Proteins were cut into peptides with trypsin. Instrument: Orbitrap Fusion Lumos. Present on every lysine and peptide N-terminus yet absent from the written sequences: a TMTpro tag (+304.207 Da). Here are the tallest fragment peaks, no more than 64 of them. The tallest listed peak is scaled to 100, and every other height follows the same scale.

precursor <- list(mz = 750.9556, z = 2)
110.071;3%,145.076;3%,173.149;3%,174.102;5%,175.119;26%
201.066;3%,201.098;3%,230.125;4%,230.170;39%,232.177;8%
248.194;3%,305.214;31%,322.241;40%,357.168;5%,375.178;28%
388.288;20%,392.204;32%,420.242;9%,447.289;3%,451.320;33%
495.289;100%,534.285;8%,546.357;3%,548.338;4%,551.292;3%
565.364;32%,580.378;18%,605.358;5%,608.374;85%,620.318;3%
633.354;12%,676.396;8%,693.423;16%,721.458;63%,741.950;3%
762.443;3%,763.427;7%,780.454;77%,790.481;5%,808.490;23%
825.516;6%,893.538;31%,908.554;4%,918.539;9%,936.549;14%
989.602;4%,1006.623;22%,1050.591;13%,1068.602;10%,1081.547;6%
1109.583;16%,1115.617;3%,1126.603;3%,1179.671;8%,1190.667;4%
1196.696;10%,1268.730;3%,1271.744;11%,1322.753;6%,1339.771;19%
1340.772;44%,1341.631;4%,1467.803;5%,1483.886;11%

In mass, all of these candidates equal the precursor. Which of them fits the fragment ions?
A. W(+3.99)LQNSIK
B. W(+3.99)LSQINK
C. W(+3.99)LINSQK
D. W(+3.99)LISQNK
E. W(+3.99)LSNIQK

Choice D (W(+3.99)LISQNK). b and y ions that find a matching peak: 6 for A, 8 for B, 8 for C, 12 for D and 6 for E.

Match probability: 90%
Annotation: 451.320 is y1; 565.364 is y2; 693.423 is y3; 780.454 is y4; 893.538 is y5; 1006.623 is y6; 495.289 is b1; 608.374 is b2; 721.458 is b3; 808.490 is b4; 936.549 is b5; 1050.591 is b6; 548.338 is y2-NH3; 676.396 is y3-NH3; 762.443 is y4-H2O; 763.427 is y4-NH3; 989.602 is y6-NH3; 790.481 is b4-H2O; 918.539 is b5-H2O; 580.378 is a2; 908.554 is a5; 741.950 is prec-H2O^2; 305.214 is tag ion